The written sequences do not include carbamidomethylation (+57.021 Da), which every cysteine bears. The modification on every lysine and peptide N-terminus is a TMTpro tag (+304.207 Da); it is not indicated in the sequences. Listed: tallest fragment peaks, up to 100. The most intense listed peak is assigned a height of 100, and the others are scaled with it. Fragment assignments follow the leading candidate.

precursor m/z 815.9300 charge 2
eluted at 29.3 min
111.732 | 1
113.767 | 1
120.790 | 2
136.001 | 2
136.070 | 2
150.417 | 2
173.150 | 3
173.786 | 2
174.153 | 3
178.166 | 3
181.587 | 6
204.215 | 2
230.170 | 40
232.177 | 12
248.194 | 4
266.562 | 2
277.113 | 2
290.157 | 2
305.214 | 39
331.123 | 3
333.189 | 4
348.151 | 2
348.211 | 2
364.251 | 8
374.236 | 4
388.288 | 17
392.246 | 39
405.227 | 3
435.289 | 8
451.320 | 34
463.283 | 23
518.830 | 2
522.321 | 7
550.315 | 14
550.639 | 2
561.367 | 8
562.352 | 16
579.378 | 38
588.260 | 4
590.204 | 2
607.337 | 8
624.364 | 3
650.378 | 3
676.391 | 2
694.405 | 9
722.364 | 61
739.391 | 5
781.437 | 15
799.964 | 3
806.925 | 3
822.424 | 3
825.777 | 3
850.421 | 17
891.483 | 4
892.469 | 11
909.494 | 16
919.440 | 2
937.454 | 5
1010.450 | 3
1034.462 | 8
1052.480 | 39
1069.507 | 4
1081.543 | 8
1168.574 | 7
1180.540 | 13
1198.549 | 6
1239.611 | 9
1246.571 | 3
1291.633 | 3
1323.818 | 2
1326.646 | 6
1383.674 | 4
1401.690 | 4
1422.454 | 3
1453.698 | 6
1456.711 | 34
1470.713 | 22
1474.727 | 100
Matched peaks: y1 +K at 451.32 | y2 +Q at 579.38 | y3 +D at 694.41 | y4 +S at 781.44 | y5 +Q at 909.49 | y7 +GD at 1081.54 | y8 +S at 1168.57 | y9 +A at 1239.61 | b1 +S at 392.25 | b2 +A at 463.28 | b3 +S at 550.32 | b4 +G at 607.34 | b5 +D at 722.36 | b6 +Q at 850.42 | b7 +S at 937.45 | b8 +D at 1052.48 | b9 +Q at 1180.54 | y2-H2O at 561.37 | y2-NH3 at 562.35 | y3-H2O at 676.39 | y5-H2O at 891.48 | y5-NH3 at 892.47 | b7-H2O at 919.44 | b8-H2O at 1034.46 | a1 at 364.25 | a2 at 435.29 | a3 at 522.32 | a6 at 822.42 | prec-H2O^2 at 806.93 | int(DQS) at 331.12 | intact tag at 305.21
Suggested sequence: SASGDQSDQK
ID confidence: 0.99
Mods: only the fixed ones
Formula: C54[13C]14H113N15[15N]4O26
Calculated mass: 1629.8455 Da
Precursor mass error: -0.0 ppm
Bond coverage: 9 of 9
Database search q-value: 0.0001
Source protein: Prolyl 4-hydroxylase subunit alpha-1 (P4ha1, Q60715)
Precursor neutral mass: 1629.845 Da

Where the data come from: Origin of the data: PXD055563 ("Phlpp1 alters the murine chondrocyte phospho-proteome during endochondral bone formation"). The sample material stems from Mus musculus. Recorded for this sample: material: chondrocytes; extract: total protein (unenriched); fraction: 07. Digestion protease: trypsin. Instrument: Orbitrap Fusion Lumos.